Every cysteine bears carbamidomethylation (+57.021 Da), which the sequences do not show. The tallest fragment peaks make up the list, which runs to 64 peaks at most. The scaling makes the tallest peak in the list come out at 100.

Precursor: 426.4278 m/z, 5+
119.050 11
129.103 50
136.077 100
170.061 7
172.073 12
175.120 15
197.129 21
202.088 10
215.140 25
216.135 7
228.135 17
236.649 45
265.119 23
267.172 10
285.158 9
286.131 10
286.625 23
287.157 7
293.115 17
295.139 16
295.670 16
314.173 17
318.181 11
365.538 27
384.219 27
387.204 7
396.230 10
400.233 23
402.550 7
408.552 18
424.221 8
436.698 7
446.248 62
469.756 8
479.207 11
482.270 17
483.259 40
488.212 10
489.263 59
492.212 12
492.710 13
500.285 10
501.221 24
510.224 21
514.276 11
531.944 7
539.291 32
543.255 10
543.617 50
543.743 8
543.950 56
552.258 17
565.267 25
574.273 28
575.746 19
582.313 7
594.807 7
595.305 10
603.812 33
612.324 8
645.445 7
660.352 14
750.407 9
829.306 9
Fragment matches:
175.120 y1 +R
400.233 y4 +PAG
514.276 y5 +N
384.219 y7++ +PR
365.538 y10+++ +NGR
612.324 y11++ +E
408.552 y11+++
446.248 y12+++ +I
489.263 y13+++ +E
543.617 y14+++ +Y
216.135 b2 +SK
387.204 b4 +NG
500.285 b5 +L
750.407 y7-NH3
539.291 y10-NH3++
603.812 y11-NH3++
660.352 y12-NH3++
482.270 b5-H2O
483.259 b5-NH3
172.073 internal NG
265.119 internal YE-CO
285.158 internal NGL
293.115 internal YE
136.077 imm Y
543.950 y14+++ 13C
Rank 1: SKNGLYEIENGRPRNPAGR (firm, 99%)
Modifications: none
Formula: C89H146N32O29
Precursor mass error: +4.3 ppm
Intensity explained: 54%
Protein match: ADP-ribose pyrophosphatase, mitochondrial (NUDT9, Q9BW91)
Residues: 135-153
Protein's organism: Homo sapiens
Neutral mass: 2127.103 Da

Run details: Source organism: Homo sapiens. Cleavage enzyme: trypsin. Fragmentation method: HCD.